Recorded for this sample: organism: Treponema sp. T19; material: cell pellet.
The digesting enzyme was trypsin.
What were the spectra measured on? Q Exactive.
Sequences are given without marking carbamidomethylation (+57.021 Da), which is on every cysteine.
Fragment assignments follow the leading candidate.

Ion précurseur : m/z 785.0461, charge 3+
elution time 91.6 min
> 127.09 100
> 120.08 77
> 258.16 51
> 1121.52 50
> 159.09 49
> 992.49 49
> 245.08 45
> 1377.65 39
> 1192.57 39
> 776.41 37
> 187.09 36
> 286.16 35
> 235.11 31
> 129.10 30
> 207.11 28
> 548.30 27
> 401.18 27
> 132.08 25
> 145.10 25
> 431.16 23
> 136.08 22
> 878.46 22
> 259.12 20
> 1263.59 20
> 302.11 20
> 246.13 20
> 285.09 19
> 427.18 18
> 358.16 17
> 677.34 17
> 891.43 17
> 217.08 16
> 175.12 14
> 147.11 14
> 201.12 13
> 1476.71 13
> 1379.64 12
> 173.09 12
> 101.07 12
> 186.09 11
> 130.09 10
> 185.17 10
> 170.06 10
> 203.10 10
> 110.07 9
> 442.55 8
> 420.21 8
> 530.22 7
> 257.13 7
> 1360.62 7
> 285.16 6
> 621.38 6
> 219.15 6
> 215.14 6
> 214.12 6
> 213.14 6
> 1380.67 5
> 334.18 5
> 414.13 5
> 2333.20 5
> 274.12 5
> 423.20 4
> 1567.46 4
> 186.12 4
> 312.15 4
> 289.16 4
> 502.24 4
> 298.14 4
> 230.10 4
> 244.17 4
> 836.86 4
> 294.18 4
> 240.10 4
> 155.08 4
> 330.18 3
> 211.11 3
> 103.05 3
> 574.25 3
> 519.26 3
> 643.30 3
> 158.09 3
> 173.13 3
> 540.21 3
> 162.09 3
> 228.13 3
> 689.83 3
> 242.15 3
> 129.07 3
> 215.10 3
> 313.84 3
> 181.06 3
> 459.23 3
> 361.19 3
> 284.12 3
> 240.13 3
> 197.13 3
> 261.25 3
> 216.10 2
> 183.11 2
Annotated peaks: 120.08 = imm F, 158.09 = y1-NH3, 159.09 = imm W, 173.13 = IS-CO internal, 175.12 = y1, 183.11 = IS-H2O internal, 186.09 = NA internal, 186.12 = VN-CO internal, 201.12 = IS internal, 207.11 = SF-CO internal, 214.12 = VN internal, 215.10 = DV internal, 217.08 = TD internal, 235.11 = SF internal, 245.08 = DE internal, 257.13 = NAA internal, 258.16 = a2, 274.12 = WD-CO internal, 285.16 = VNA internal, 286.16 = b2, 289.16 = y2, 302.11 = WD internal, 334.18 = SFV internal, 358.16 = DEI internal, 361.19 = FVN internal, 401.18 = b3, 420.21 = y3, 431.16 = WDE internal, 530.22 = b4, 548.30 = y4, 643.30 = b5, 677.34 = y5, 776.41 = y6, 891.43 = y7, 992.49 = y8, 1121.52 = y9, 1192.57 = y10, 1263.59 = y11, 1360.62 = y12-NH3, 1377.65 = y12, 1476.71 = y13
Rank 1: VWDEISFVNAAETDVEKMNR
Match probability: 99%
Modifications: none | Elemental formula: C102H157N27O35S | Calculated mass: 2352.1056 Da | Precursor error: +4.6 ppm | Intensity explained: 59% | Bonds covered: 17 of 19 | Precursor neutral mass: 2352.116 Da | Order not shown by the fragments: V1-W2, S6-F7